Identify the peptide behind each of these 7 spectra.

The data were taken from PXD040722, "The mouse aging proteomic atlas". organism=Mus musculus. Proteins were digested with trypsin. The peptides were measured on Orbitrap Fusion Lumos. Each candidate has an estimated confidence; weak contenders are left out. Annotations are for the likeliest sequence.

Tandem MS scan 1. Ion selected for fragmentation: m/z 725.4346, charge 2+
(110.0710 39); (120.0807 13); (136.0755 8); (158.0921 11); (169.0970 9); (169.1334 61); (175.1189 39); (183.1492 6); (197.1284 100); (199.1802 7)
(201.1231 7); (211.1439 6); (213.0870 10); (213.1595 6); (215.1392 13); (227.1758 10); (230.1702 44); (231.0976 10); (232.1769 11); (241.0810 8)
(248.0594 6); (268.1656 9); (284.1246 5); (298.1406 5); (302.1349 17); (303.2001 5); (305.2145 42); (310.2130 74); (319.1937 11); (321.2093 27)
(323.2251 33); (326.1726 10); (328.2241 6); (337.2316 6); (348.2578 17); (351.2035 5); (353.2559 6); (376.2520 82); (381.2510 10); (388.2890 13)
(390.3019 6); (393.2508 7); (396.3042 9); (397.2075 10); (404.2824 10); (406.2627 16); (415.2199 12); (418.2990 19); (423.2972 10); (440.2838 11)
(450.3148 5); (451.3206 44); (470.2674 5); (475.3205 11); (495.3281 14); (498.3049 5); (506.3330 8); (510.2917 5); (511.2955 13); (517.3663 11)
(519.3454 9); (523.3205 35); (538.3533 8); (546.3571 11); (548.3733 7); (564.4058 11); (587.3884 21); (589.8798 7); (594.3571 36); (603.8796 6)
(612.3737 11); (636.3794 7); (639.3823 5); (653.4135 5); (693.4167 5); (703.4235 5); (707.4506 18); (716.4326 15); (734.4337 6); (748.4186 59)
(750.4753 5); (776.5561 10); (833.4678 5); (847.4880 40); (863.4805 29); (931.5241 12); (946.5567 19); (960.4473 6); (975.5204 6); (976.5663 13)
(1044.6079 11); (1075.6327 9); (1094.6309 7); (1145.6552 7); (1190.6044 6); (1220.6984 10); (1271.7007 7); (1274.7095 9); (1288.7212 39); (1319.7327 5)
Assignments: [(175.12, "y1 +R"), (587.39, "y5"), (716.43, "y6 +E"), (931.52, "y8 +SQ"), (1044.61, "y9 +L"), (406.26, "b1 +(tmtpro)-T"), (519.35, "b2 +L"), (734.43, "b4 +SQ"), (863.48, "b5 +E"), (976.57, "b6 +L"), (1075.63, "b7 +V"), (158.09, "y1-NH3"), (305.21, "tag ion")]
Suggested sequence: (tmtpro)-TLSQELVSLR, probability 90%
Formula: C57[13C]7H113N15[15N]2O20
Order not fixed by the main ion series: S3-Q4, S8-L9

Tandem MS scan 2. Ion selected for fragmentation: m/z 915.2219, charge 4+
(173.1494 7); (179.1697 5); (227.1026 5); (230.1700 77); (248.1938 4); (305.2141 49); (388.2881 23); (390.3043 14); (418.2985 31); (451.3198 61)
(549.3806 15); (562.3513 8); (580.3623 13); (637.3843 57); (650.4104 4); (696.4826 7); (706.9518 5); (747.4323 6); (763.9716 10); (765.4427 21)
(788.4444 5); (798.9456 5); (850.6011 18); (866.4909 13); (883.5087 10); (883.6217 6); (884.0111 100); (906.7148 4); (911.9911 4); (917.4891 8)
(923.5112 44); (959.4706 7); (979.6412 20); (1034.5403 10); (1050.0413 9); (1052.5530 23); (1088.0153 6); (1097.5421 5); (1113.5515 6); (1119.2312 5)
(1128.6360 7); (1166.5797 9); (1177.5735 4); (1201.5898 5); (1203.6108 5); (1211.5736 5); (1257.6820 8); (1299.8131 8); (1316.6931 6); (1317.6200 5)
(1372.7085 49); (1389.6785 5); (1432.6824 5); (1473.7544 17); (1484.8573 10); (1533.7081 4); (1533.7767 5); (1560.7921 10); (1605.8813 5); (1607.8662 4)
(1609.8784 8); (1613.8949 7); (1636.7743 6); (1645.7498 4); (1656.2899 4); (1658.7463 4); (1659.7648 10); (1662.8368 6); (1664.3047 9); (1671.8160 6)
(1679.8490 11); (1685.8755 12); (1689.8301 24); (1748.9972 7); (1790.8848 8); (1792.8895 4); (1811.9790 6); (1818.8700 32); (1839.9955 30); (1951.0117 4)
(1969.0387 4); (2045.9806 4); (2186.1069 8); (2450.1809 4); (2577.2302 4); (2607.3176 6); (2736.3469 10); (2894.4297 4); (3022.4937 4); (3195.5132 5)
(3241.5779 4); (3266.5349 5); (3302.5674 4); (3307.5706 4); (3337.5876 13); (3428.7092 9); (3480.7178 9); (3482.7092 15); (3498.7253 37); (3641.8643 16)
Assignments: [(451.32, "y1 +K[+304.2071]"), (580.36, "y2 +E"), (637.38, "y3 +G"), (765.44, "y4 +Q"), (866.49, "y5 +T"), (923.51, "y6 +G"), (1052.55, "y7 +E"), (1484.86, "y8 +K[+304.2071]"), (1613.89, "y9 +E"), (1840.00, "y11 +PE"), (1969.04, "y12 +E"), (418.30, "b1 +[+304.2071]-L"), (850.60, "b2 +K[+304.2071]"), (979.64, "b3 +E"), (1128.64, "b4 +C[+45.9877]"), (1257.68, "b5 +E"), (1372.71, "b6 +D"), (1473.75, "b7 +T"), (1560.79, "b8 +S"), (1689.83, "b9 +E"), (1818.87, "b10 +E"), (562.35, "y2-H2O"), (747.43, "y4-H2O"), (1034.54, "y7-H2O"), (798.95, "y9-NH3++"), (911.99, "y11-NH3++"), (1951.01, "y12-H2O"), (1671.82, "b9-H2O"), (390.30, "a1"), (1790.88, "a10"), (227.10, "internal EP"), (788.44, "internal PEEK[+304.2071]"), (917.49, "internal PEEK[+304.2071]E"), (305.21, "tag ion")]
Suggested sequence: [+304.2071]-LK[+304.2071]EC[+45.9877]EDTSEEPEEK[+304.2071]EGTQGEK[+304.2071], probability 90%

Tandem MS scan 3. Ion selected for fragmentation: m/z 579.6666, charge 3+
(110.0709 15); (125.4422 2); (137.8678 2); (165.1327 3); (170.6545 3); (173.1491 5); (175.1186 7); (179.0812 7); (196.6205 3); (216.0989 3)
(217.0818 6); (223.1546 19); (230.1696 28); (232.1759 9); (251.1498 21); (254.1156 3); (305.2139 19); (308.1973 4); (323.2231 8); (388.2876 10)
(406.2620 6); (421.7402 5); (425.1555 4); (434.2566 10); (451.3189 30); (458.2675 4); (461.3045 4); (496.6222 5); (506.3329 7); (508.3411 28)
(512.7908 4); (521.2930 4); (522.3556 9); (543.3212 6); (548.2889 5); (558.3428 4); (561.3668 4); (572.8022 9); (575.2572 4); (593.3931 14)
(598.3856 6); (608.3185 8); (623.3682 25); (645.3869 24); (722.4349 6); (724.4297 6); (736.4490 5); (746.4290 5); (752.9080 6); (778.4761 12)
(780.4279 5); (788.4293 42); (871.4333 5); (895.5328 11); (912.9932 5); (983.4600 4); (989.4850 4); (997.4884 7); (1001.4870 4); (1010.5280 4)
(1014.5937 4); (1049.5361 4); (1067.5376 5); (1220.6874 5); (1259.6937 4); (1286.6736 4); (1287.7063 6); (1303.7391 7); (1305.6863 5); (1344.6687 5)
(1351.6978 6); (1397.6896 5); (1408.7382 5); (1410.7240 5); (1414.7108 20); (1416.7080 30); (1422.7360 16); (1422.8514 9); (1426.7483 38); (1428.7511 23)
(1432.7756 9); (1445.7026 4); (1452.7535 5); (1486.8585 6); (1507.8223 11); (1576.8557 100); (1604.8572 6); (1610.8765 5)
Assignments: [(451.32, "y1 +K[+304.2071]"), (522.36, "y2 +A"), (593.39, "y3 +A"), (722.43, "y4 +E"), (871.43, "y5 +C[+45.9877]"), (1303.74, "y6 +K[+304.2071]"), (434.26, "b1 +[+304.2071]-E"), (572.80, "b4++ +K[+304.2071]C[+45.9877]E"), (608.32, "b5++ +A"), (1286.67, "b6 +A"), (406.26, "a1"), (305.21, "tag ion")]
Suggested sequence: [+304.2071]-EK[+304.2071]C[+45.9877]EAAK[+304.2071], probability 90%

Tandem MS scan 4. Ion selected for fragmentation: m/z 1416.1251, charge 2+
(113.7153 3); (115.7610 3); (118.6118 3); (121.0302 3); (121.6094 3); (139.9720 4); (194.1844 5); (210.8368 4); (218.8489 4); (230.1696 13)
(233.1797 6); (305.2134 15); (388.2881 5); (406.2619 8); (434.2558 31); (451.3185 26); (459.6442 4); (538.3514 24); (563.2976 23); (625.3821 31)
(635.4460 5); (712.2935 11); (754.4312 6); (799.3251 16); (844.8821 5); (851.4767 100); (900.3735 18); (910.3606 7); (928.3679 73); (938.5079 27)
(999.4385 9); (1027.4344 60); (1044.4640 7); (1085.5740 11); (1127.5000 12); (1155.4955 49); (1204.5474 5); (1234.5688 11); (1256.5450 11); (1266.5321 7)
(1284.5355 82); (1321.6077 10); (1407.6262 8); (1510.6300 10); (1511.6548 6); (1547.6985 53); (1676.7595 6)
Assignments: [(451.32, "y1 +K[+304.2071]"), (538.35, "y2 +S"), (625.38, "y3 +S"), (754.43, "y4 +E"), (851.48, "y5 +P"), (938.51, "y6 +S"), (1085.57, "y7 +F"), (1234.57, "y8 +C[+45.9877]"), (1321.61, "y9 +S"), (1547.70, "y11 +PE"), (434.26, "b1 +[+304.2071]-E"), (563.30, "b2 +E"), (712.29, "b3 +C[+45.9877]"), (799.33, "b4 +S"), (928.37, "b5 +E"), (1027.43, "b6 +V"), (1155.50, "b7 +Q"), (1284.54, "b8 +E"), (1510.63, "b10 +PE"), (910.36, "b5-H2O"), (1266.53, "b8-H2O"), (406.26, "a1"), (900.37, "a5"), (999.44, "a6"), (1127.50, "a7"), (1256.55, "a8"), (305.21, "tag ion")]
Suggested sequence: [+304.2071]-EEC[+45.9877]SEVQEPESC[+45.9877]FSPESSK[+304.2071], probability 90%

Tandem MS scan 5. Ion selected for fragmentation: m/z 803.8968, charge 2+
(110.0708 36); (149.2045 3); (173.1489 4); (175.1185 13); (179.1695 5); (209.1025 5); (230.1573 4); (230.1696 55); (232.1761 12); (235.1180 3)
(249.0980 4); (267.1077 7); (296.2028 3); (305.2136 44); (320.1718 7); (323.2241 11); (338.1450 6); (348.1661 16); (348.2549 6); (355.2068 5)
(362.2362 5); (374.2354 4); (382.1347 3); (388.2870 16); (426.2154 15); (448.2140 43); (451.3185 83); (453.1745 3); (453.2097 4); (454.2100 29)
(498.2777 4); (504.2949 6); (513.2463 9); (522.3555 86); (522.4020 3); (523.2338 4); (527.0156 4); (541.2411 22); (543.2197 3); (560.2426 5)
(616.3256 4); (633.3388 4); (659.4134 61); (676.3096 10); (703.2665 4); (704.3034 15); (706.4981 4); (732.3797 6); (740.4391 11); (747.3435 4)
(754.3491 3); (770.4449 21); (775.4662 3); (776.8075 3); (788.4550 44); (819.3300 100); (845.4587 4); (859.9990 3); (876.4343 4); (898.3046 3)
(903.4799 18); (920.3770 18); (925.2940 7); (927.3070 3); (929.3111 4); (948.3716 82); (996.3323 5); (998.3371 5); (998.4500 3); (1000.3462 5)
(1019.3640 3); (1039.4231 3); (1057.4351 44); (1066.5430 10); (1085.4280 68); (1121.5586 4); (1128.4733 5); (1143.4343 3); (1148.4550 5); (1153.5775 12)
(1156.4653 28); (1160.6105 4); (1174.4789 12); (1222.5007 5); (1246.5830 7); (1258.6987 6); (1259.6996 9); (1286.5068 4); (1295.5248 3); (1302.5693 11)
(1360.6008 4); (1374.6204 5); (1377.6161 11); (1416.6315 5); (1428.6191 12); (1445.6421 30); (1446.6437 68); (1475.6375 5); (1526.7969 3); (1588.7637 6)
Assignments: [(451.32, "y1 +K[+304.2071]"), (522.36, "y2 +A"), (659.41, "y3 +H"), (788.46, "y4 +E"), (903.48, "y5 +D"), (1066.54, "y6 +Y"), (1153.58, "y7 +S"), (454.21, "b1 +[+304.2071]-C[+45.9877]"), (541.24, "b2 +S"), (704.30, "b3 +Y"), (819.33, "b4 +D"), (948.37, "b5 +E"), (1085.43, "b6 +H"), (543.22, "b6++"), (1156.47, "b7 +A"), (770.44, "y4-H2O"), (523.23, "b2-H2O"), (426.22, "a1"), (513.25, "a2"), (676.31, "a3"), (920.38, "a5"), (1057.44, "a6"), (1128.47, "a7"), (209.10, "internal HA"), (249.10, "internal EH-H2O"), (267.11, "internal EH"), (338.15, "internal EHA"), (382.13, "internal DEH"), (453.17, "internal DEHA"), (110.07, "H immonium"), (305.21, "tag ion")]
Suggested sequence: [+304.2071]-C[+45.9877]SYDEHAK[+304.2071], probability 90%

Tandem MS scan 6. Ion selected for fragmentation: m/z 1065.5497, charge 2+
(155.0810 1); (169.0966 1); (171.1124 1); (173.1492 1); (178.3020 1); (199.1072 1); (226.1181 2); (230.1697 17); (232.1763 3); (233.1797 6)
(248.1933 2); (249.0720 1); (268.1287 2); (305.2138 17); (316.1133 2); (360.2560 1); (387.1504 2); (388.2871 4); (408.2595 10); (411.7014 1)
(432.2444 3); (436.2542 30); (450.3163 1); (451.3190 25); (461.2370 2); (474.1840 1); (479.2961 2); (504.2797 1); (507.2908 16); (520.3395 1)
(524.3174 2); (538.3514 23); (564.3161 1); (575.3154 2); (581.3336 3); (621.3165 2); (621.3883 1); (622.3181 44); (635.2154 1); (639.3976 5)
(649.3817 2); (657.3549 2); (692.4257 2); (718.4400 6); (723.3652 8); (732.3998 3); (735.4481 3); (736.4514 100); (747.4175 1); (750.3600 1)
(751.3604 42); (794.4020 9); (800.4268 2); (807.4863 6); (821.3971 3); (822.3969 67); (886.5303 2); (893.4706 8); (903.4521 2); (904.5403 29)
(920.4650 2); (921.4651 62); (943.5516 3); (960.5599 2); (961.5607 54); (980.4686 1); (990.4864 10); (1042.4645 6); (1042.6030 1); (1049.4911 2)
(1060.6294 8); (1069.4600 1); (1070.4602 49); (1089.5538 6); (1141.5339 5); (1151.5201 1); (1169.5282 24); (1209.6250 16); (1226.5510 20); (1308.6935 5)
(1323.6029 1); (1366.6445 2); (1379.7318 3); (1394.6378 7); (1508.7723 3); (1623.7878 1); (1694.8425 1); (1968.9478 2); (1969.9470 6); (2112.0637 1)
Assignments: [(451.32, "y1 +K[+304.2071]"), (538.35, "y2 +S"), (639.40, "y3 +T"), (736.45, "y4 +P"), (807.49, "y5 +A"), (904.54, "y6 +P"), (961.56, "y7 +G"), (1060.63, "y8 +V"), (1209.63, "y9 +C[+45.9877]"), (1308.69, "y10 +V"), (1379.73, "y11 +A"), (1508.77, "y12 +E"), (1623.79, "y13 +D"), (1694.84, "y14 +A"), (436.25, "b1 +[+304.2071]-M"), (507.29, "b2 +A"), (622.32, "b3 +D"), (751.36, "b4 +E"), (822.40, "b5 +A"), (921.47, "b6 +V"), (1070.46, "b7 +C[+45.9877]"), (1169.53, "b8 +V"), (1226.55, "b9 +G"), (1323.60, "b10 +P"), (1394.64, "b11 +A"), (520.34, "y2-H2O"), (621.39, "y3-H2O"), (718.44, "y4-H2O"), (886.53, "y6-H2O"), (943.55, "y7-H2O"), (903.45, "b6-H2O"), (1151.52, "b8-H2O"), (408.26, "a1"), (479.30, "a2"), (723.37, "a4"), (794.40, "a5"), (893.47, "a6"), (1042.46, "a7"), (1141.53, "a8"), (1366.64, "a11"), (155.08, "internal GP"), (169.10, "internal PA"), (171.11, "internal AV"), (199.11, "internal PT"), (226.12, "internal GPA"), (249.07, "internal VC[+45.9877]"), (316.11, "internal ADE"), (387.15, "internal ADEA"), (305.21, "tag ion")]
Suggested sequence: [+304.2071]-MADEAVC[+45.9877]VGPAPTSK[+304.2071], probability 90%

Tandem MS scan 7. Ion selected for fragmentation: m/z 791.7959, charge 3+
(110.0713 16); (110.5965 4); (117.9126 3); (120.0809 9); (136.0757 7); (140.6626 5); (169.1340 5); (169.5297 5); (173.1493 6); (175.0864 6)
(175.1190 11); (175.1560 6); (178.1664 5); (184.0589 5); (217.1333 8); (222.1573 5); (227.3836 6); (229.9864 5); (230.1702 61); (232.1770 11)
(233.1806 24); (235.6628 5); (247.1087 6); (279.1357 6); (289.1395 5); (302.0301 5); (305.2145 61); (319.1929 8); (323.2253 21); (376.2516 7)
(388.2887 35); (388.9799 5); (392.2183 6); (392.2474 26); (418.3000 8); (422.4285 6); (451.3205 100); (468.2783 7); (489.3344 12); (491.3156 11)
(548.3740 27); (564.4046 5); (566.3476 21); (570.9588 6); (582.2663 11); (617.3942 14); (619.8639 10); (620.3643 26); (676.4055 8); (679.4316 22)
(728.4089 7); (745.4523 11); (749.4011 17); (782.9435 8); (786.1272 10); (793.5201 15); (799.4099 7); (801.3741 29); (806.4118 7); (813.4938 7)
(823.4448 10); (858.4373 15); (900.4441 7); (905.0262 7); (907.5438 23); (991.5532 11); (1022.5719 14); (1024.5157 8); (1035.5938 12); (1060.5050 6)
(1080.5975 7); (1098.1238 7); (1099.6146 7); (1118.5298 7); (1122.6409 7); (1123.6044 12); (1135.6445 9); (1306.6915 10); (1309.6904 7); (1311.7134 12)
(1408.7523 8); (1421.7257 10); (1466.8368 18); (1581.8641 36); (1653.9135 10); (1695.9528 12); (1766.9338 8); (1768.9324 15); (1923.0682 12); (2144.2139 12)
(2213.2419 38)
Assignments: [(451.32, "y1 +K(tmtpro)"), (566.35, "y2 +D"), (679.43, "y3 +L"), (907.54, "y5 +DI"), (1022.57, "y6 +D"), (1135.64, "y7 +I"), (392.25, "b1 +(tmtpro)-S"), (491.32, "b2 +V"), (620.36, "b3 +E"), (749.40, "b4 +E"), (619.86, "b6++ +GK(tmtpro)"), (676.41, "b7++ +I"), (1466.84, "b8 +D"), (1581.86, "b9 +D"), (1923.07, "b12 +ILD"), (786.13, "p-NH3+++"), (305.21, "tag ion")]
Suggested sequence: (tmtpro)-SVEEGK(tmtpro)IDDILDK(tmtpro), probability 99%
Formula: C86[13C]21H180N18[15N]6O34
Order not fixed by the main ion series: G5-K6